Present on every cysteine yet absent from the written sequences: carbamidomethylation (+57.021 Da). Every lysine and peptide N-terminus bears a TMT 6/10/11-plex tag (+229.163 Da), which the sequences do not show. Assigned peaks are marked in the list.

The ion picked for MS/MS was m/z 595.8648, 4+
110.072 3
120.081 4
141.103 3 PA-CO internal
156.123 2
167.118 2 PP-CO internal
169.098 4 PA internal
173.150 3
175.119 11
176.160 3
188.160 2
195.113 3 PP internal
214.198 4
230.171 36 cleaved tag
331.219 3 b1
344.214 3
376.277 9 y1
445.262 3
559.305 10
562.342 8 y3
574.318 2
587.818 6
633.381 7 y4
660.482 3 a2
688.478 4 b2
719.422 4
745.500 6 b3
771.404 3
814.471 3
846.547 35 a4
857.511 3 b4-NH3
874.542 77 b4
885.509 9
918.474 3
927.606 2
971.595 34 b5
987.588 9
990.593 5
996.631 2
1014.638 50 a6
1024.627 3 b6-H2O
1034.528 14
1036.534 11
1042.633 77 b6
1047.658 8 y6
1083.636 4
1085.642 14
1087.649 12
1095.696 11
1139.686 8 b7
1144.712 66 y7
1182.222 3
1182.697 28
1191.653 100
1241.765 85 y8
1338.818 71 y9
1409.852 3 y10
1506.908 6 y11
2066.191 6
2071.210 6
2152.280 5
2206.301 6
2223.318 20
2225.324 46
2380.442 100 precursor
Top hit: TKGEPAPPPGKAGEK
Assignment confidence: high, 99%
Could also be: none close
PTMs: only the fixed ones; Molecular formula: C96[13C]16H186N22[15N]4O29; Monoisotopic mass: 2379.4297 Da; Precursor error: +0.2 ppm; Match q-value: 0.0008; Protein: Zinc finger CCCH domain-containing protein 18 (ZC3H18, Q86VM9); Protein positions: 621-635; Protein's organism: Homo sapiens

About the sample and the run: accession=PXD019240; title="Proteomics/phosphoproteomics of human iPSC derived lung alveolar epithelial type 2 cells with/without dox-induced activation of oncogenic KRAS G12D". The sample under study is from Homo sapiens. Conditions of this sample: strain: iPSC line with NKX2-1 GFP and SFTPC tdTomato reporters; material: iPSC-derived alveolar epithelial type 2 cells; genotype: doxycycline-inducible KRAS G12D in AAVS1; extract: whole proteome; tmt mix: doxycycline vs vehicle. Enzymatic digestion was performed using trypsin. Note that the instrument was Q Exactive HF-X. Note that fragments of known charge are reported as if singly charged.